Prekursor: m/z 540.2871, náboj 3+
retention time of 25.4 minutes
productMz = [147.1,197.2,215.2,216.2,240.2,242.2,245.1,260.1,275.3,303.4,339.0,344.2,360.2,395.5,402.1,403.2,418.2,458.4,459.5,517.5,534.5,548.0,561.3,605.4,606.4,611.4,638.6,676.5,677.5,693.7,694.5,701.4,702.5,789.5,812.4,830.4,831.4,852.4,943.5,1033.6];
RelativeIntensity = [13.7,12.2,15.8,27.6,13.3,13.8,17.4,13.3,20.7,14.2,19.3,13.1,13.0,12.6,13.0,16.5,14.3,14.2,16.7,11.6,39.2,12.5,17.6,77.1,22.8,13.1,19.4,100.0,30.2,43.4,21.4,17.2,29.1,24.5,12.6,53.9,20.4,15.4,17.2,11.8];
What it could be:
#1 SKQLEDELAAMQKK [near certain, 99%]
Modified residues: none
Precursor error: -0.1 ppm
Explained intensity: 65%
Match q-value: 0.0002
Taxon: Homo sapiens
Stretches of unproven order: S1-K2, L4-E5, A10-M11
Marked peaks: y(1) 147.1 | b(2) 216.2 | y(2) 275.3 | y(5)^2 303.4 | y(6)^2 339.0 | b(3) 344.2 | y(7)^2 395.5 | y(3) 403.2 | y(9)^2 517.5 | y(5) 605.4 | y(5) 13C 606.4 | y(11)^2 638.6 | y(6) 676.5 | y(6) 13C 677.5 | b(6) 701.4 | y(12)^2 702.5 | y(7) 789.5 | b(7)-18 812.4 | b(7) 830.4 | b(7) 13C 831.4 | b(8) 943.5 | y(9) 1033.6

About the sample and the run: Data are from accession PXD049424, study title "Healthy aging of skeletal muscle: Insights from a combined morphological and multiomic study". Species of origin: Homo sapiens. The protein sample was treated with trypsin for digestion. Fragmentation by HCD; spectra measured on Orbitrap Fusion Lumos. Low-resolution MS/MS; allow 0.5 m/z on fragment masses.